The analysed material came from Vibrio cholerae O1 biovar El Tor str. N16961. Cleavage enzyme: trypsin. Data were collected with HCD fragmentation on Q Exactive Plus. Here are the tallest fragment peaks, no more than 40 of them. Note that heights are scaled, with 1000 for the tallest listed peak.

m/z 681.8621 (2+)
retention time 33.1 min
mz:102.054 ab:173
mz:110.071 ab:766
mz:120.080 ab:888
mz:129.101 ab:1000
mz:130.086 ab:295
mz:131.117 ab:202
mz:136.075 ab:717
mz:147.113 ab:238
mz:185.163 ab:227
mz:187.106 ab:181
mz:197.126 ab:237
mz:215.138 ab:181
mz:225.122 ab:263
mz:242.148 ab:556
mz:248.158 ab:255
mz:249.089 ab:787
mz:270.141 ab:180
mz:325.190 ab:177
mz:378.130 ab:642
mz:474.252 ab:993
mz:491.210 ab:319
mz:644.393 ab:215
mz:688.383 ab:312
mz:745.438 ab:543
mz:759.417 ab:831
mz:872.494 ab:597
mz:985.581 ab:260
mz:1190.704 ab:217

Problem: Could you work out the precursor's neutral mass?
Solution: It is 1361.710 Da, since (m/z − 1.00728) × 2 gives that value.

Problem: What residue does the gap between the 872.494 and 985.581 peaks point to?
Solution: For a gap of 113.087, the match is leucine or isoleucine (L/I), with residue mass 113.084.

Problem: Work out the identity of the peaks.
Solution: [(147.113, "y1"), (248.158, "y2"), (474.252, "y4"), (688.383, "y6"), (759.417, "y7"), (872.494, "y8"), (985.581, "y9"), (249.089, "b2"), (378.130, "b3"), (491.210, "b4"), (129.101, "y1-18"), (130.086, "y1-17"), (197.126, "internal LT-18"), (215.138, "internal LT"), (102.054, "immonium E")]

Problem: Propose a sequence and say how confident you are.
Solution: M(ox)TELLALTPETK
Estimated confidence: 99%